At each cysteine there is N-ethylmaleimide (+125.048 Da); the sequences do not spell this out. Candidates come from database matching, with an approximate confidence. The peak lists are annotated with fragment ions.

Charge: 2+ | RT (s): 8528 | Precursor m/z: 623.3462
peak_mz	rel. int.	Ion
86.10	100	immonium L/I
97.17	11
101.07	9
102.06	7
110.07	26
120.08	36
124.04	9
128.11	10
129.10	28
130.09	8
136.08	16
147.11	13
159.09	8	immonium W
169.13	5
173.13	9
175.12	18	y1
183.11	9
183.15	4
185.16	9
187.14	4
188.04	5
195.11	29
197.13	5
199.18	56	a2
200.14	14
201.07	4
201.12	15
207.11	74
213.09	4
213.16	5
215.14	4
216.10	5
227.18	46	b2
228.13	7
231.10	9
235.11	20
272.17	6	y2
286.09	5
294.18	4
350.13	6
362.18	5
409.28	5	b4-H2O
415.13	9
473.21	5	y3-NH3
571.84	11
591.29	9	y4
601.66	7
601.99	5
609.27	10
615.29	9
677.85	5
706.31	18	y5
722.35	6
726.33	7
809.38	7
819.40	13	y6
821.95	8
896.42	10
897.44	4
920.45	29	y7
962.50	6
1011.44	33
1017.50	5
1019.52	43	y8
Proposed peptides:
* IIVTIDTW(diox)PR [high]
Chemical formula: C57H92N14O17; Calculated monoisotopic mass: 1244.6765 Da; Precursor mass error: +1.1 ppm; Intensity explained: 38%

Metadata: Organism of origin: Drosophila melanogaster. Sample details: strain: S2R+; material: cells; genotype: control knockdown (lacZ dsRNA). The protease used was trypsin. Instrument: Q Exactive Plus, HCD.